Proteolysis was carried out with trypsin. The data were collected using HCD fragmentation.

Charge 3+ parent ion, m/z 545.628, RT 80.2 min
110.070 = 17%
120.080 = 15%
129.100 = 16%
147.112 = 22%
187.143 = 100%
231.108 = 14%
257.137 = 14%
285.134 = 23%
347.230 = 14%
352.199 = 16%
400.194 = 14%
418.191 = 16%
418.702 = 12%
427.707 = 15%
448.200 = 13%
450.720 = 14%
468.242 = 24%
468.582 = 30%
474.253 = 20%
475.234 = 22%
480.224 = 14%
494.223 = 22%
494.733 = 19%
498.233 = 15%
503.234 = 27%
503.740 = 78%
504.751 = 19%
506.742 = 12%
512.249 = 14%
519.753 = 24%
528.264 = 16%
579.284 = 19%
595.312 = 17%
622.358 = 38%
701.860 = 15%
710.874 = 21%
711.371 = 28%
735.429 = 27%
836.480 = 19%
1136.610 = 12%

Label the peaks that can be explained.
y1 at 147.112 | y3 at 347.230 | y6 at 622.358 | y7 at 735.429 | y8 at 836.480 | y10 at 1136.610 | y12²⁺ at 710.874 | y12³⁺ at 474.253 | b3 at 352.199 | b6²⁺ at 400.194 | b7²⁺ at 450.720 | y1-H2O at 129.100 | y12-H2O²⁺ at 701.860 | a2 at 187.143 | int(HFY) at 448.200 | Imm-H at 110.070 | Imm-F at 120.080 | y12²⁺ isotope at 711.371

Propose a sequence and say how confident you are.
#1 TIHFYHTLGFATVK (confidence 0.99)